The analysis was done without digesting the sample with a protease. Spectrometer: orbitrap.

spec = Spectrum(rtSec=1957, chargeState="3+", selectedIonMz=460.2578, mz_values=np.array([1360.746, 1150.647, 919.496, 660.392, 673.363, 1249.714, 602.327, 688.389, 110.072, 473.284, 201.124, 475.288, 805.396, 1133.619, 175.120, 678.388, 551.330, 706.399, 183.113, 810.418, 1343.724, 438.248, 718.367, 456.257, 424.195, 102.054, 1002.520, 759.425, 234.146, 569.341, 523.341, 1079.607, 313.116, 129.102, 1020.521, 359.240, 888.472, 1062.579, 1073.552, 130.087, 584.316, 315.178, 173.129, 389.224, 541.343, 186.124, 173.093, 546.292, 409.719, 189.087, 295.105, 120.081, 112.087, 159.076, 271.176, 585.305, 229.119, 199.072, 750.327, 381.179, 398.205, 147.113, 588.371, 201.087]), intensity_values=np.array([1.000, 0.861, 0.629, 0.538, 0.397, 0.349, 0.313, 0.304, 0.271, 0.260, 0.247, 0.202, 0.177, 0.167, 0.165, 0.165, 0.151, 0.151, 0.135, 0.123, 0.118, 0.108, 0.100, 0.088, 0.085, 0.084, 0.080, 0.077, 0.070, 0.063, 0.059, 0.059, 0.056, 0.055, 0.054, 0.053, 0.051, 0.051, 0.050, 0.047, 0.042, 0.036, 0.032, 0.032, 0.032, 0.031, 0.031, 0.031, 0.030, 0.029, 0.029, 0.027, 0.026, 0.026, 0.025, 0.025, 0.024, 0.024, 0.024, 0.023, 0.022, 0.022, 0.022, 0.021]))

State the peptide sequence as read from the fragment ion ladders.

Neutral precursor mass: 1377.752 Da, from m/z 460.2578 at charge 3+.

y series, reading in from the C-terminus, initial value water plus a proton (19.018):
y1 175.120: +156.102 = R
y3 359.240: +184.120 = a gap (could be A + L/I, in either order)
y4 473.284: +114.044 = N
y5 602.327: +129.043 = E
y6 673.363: +71.036 = A
y7 810.418: +137.055 = H
y9 1079.607: +269.189 = a gap (could be L/I + R, in either order)
y10 1150.647: +71.040 = A
y11 1249.714: +99.067 = V
Step from the last y ion to MH+: 129.04 = E

b series, N-terminal end first, starting from the mass of a proton (1.007):
b2 229.119: +228.112 = a gap (could be D + L/I, or E + V, or M + P, in either order)
b4 456.257: +227.138 = a gap (could be A + R, or L/I + N, or Q + V, in either order)
b5 569.341: +113.084 = L/I
b6 706.399: +137.058 = H
b ion 1020.521: +314.122 = a gap (could be Q + W, in either order)
Delta (MH+ - H2O - last b): 340.23 = an unresolved gap

b 456.257 plus y 1079.607 differs from the neutral mass plus two protons by 156.10 = R

These singly charged ions give only part of the sequence: EVARLHAEN<184.120>R. Leu and Ile weigh the same, so both are written L.

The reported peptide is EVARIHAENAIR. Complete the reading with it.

184.120 = AI (calculated 184.121)
Calculated mass 1377.748 Da; observed 1377.752 Da.

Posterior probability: 0.99
Ion assignments: a1 = 102.054; immonium H = 110.072; immonium R-17 = 112.087; internal AE-28 = 173.093; y1 = 175.120; internal AE = 201.087; a2 = 201.124; b2 = 229.119; y2-17 = 271.176; y3 = 359.240; b7^2 = 389.224; b4-18 = 438.248; b4 = 456.257; y4 = 473.284; a5 = 541.343; b5-18 = 551.330; b5 = 569.341; y5-18 = 584.316; y5-17 = 585.305; y5 = 602.327; y6 = 673.363; b6-18 = 688.389; b6 = 706.399; b7-18 = 759.425; y7 = 810.418; b8-18 = 888.472; b9-18 = 1002.520; b9 = 1020.521; y9-17 = 1062.579; b10-18 = 1073.552; y9 = 1079.607; y10-17 = 1133.619; y10 = 1150.647; y11 = 1249.714